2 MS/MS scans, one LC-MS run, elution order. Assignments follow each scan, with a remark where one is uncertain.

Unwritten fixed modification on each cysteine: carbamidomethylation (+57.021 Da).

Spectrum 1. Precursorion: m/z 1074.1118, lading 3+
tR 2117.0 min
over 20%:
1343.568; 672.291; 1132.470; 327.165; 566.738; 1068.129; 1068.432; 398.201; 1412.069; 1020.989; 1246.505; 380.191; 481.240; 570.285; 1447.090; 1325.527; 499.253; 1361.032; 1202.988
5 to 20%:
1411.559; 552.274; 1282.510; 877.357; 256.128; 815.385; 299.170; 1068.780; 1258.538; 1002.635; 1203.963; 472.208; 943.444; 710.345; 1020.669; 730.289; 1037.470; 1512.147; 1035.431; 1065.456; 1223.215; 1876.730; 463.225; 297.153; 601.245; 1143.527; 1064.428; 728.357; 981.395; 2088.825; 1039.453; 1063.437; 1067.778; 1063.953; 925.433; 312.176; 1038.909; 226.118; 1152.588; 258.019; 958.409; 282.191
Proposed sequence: unidentified

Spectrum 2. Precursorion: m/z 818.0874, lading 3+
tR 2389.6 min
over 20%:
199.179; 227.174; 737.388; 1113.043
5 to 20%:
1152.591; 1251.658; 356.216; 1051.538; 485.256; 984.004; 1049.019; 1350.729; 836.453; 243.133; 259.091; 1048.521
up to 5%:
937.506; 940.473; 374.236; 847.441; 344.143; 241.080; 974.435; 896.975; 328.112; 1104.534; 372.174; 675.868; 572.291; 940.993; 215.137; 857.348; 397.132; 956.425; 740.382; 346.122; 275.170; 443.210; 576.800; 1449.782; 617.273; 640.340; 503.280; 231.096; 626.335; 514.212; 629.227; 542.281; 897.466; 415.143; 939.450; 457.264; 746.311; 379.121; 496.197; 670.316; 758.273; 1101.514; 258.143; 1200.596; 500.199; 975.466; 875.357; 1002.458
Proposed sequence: no peptide assigned

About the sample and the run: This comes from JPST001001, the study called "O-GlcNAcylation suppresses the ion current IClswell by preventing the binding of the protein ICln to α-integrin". The sample comes from Homo sapiens. The peptides result from digestion with trypsin. Spectra were acquired on Q Exactive.